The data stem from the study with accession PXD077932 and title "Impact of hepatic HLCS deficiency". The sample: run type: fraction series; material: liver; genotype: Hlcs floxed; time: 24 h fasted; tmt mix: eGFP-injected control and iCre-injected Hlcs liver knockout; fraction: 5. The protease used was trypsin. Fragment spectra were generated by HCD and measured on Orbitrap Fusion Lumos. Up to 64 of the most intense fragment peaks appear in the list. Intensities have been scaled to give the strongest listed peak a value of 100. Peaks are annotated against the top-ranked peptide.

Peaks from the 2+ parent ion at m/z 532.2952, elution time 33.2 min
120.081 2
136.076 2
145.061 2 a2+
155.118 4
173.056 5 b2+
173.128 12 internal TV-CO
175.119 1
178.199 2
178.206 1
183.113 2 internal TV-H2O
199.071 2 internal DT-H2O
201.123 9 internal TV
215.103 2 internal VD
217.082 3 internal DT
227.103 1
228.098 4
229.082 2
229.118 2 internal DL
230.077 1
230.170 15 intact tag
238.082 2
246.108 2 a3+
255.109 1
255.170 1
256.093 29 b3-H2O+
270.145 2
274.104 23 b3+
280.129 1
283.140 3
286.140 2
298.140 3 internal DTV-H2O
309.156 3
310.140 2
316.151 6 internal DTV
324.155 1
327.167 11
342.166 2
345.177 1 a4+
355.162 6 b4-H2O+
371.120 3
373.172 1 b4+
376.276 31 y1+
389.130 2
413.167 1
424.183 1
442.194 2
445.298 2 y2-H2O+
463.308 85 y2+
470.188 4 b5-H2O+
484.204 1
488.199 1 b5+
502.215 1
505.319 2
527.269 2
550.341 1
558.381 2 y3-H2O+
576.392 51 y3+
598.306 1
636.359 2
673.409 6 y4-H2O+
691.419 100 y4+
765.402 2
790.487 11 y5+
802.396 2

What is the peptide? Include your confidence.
{"GDTVDLSK[TMT6plex]": 0.99}

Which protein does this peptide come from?
Alpha-N-acetylglucosaminidase (Naglu, O88325), residues 719 to 726.

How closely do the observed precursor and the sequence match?
The m/z calculates to 532.2953, so the error is -0.1 ppm.